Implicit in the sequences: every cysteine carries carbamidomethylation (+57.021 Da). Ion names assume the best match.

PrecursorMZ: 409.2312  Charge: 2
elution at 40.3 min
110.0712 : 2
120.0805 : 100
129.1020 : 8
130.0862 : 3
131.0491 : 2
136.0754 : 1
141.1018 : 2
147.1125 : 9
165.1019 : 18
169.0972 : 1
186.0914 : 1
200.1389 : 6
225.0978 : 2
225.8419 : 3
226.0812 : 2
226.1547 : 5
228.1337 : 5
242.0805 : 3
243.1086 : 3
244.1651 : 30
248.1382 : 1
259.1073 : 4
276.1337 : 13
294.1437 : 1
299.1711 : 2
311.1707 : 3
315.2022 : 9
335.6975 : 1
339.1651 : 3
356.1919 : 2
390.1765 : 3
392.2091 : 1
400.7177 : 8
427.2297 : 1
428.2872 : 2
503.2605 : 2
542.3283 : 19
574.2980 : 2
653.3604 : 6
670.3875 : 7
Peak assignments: 147.1125 y1+ +K; 244.1651 y2+ +P; 315.2022 y3+ +A; 542.3283 y5+ +QV; 670.3875 y7+ +GA; 335.6975 y7++; 276.1337 b3+ +FGA; 503.2605 b5+ +QV; 574.2980 b6+ +A; 129.1020 y1-H2O+; 130.0862 y1-NH3+; 226.1547 y2-H2O+; 653.3604 y7-NH3+; 248.1382 a3+; 400.7177 parent-NH3++; 141.1018 internal AP-CO; 169.0972 internal AP; 200.1389 internal QV-CO; 228.1337 internal QV; 299.1711 internal AQV; 356.1919 internal GAQV; 120.0805 imm F
Peptide call: FGAQVAPK, 98%
Elemental formula: C38H60N10O10; Error: -1.9 ppm; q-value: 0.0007; Source protein: Vigilin (HDLBP, Q00341); Protein positions: 1253-1260; Measured neutral mass: 816.448 Da; Termini: one end was not made by the enzyme; Stretches of unproven order: G2-A3, Q4-V5

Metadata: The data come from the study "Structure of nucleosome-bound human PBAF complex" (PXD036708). Organism of origin: Homo sapiens. Recorded for this sample: strain: Expi293F; material: purified recombinant PBAF complex bound to acetylated nucleosome; treatment: DSS cross-linking with ADP-BeF3. Protein digestion was performed with trypsin. Note that the data were acquired on Q Exactive with HCD fragmentation.